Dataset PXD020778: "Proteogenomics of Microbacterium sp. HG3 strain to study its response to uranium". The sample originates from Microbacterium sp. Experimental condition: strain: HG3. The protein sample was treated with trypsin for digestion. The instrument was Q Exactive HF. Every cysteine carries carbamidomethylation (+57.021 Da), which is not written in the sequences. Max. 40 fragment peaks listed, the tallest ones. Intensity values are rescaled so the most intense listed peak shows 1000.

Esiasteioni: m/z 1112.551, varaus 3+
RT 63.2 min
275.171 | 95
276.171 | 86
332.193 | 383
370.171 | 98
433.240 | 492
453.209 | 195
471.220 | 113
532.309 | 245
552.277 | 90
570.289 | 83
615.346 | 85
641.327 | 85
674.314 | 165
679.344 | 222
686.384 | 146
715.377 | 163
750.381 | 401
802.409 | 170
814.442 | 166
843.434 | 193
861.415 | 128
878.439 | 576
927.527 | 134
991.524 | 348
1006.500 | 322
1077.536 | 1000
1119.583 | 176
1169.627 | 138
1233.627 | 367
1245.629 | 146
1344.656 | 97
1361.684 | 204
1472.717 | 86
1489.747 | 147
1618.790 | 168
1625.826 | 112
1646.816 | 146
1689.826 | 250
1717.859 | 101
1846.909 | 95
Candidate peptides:
  AGFKPDVQYAPASNTVAEQQNQIQAM(+15.99)VTGGAK (prob. 99%)
Modified residues: oxidation on M26 | Monoisotopic mass: 3334.6252 Da | Matched intensity: 94% | Cleavages seen: 19 of 31 | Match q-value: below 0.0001 | Protein match: Sugar ABC transporter substrate-binding protein (xylF, A0A4Y4BA09) | Neutral mass: 3334.631 Da | Order not fixed by the main ion series: A1-V7, P11-A12, S13-V16, G30-K32
Explained peaks:
275.171: y3 +GAK
332.193: y4 +G
433.240: y5 +T
532.309: y6 +V
679.344: y7 +M(+15.99)
750.381: y8 +A
878.439: y9 +Q
991.524: y10 +I
1119.583: y11 +Q
1233.627: y12 +N
1361.684: y13 +Q
1489.747: y14 +Q
1618.790: y15 +E
1689.826: y16 +A
715.377: b7
843.434: b8 +Q
1006.500: b9 +Y
1077.536: b10 +A
1245.629: b12 +PA
1646.816: b16
1717.859: b17 +A
1846.909: b18 +E
615.346: y7-64
686.384: y8-64
814.442: y9-64
861.415: y9-17
927.527: y10-64
1169.627: y12-64
1344.656: y13-17
1472.717: y14-17
1625.826: y16-64
276.171: FK internal
370.171: PASN internal
471.220: PASNT internal
570.289: PASNTV internal
674.314: PDVQYA internal